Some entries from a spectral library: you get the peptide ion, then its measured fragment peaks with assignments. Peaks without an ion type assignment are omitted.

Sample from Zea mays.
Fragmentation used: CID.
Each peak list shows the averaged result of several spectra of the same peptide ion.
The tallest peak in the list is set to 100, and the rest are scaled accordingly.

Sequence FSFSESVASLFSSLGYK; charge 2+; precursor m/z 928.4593
364.157: 21 b3-H2O
469.202: 16 b4
567.305: 16 y5
580.233: 34 b5-H2O
654.338: 33 y6
667.266: 22 b6-H2O
685.273: 28 b6
756.348: 16 a7
766.331: 31 b7-H2O
784.340: 19 b7
801.406: 70 y7
855.376: 25 b8
914.485: 30 y8
919.439: 15 precursor-H2O++
1001.516: 69 y9
1037.478: 14 b10-H2O
1072.555: 100 y10
1171.619: 19 y11
1172.616: 24 y11 isotope
1258.654: 17 y12
1259.662: 20 y12 isotope
Reliability: 0.99

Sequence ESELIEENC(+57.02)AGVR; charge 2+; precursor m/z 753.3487
328.107: 14 b3-H2O
331.203: 6 y3
346.118: 24 b3
431.207: 7 a4
441.190: 18 b4-H2O
459.200: 32 b4
544.290: 8 a5
554.272: 13 b5-H2O
562.268: 8 y5
572.283: 16 b5
645.299: 6 y11++
676.309: 25 y6
683.308: 11 b6-H2O
701.323: 8 b6
744.823: 6 precursor-NH3++
805.351: 46 y7
830.366: 5 b7
916.380: 8 y8-H2O
917.370: 7 y8-NH3
934.391: 100 y8
1030.459: 4 y9-NH3
1047.475: 47 y9
1160.559: 10 y10
Reliability: 0.99

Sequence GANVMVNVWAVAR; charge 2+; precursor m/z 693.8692
314.175: 24 a4
342.172: 22 b4
416.256: 17 y4
445.217: 14 a5
473.213: 14 b5
555.249: 9 b6-NH3
572.276: 11 b6
602.334: 59 y5
701.405: 40 y6
815.445: 80 y7
914.509: 90 y8
1045.549: 100 y9
1144.615: 10 y10
Reliability: 0.99